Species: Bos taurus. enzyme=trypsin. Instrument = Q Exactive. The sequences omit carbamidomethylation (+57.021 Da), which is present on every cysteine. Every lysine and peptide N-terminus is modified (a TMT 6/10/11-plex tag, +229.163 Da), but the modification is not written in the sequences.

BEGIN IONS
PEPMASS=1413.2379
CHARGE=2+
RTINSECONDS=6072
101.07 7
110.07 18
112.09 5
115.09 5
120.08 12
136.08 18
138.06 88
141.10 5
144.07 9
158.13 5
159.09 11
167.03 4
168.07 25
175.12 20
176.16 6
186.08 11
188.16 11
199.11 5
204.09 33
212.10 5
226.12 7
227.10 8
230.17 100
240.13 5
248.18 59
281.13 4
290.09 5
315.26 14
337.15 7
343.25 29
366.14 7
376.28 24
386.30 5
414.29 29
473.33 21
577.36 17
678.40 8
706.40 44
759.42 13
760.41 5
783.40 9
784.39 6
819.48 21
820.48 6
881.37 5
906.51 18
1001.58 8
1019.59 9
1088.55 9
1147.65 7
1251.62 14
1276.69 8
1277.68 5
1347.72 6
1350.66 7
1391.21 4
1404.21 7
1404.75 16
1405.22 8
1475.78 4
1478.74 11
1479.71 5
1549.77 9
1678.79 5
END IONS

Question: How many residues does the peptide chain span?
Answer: It has 25 residues.

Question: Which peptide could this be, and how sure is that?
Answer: LAYEISLQEAGAVYGGNTPAAMLTR
Confidence: 99%

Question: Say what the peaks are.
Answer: Q immonium = 101.07, R-17 immonium = 112.09, Y immonium = 136.08, y1 = 175.12, tag ion = 230.17, int PAA = 240.13, a1 = 315.26, b1 = 343.25, a2 = 386.30, b2 = 414.29, b3 = 577.36, a4 = 678.40, b4 = 706.40, y7 = 759.42, b5 = 819.48, b6 = 906.51, b7-18 = 1001.58, b7 = 1019.59, y11 = 1088.55, b8 = 1147.65, y12 = 1251.62, b9 = 1276.69, b10 = 1347.72, y13 = 1350.66, prec-18(2+) = 1404.21, b11 = 1404.75, b12 = 1475.78, y15 = 1478.74, y16 = 1549.77, y17 = 1678.79

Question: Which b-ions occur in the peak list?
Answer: b1, b2, b3, b4, b5, b6, b7, b8, b9, b10, b11 and b12.

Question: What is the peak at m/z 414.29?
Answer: m/z 414.29 is labelled b2, which refers to the first 2 residues (LA), charge 1+.

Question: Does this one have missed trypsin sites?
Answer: No, none.

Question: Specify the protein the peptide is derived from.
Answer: Primary amine oxidase, liver isozyme (Q29437), residues 358 to 382 (other genes whose proteins hold it: 1).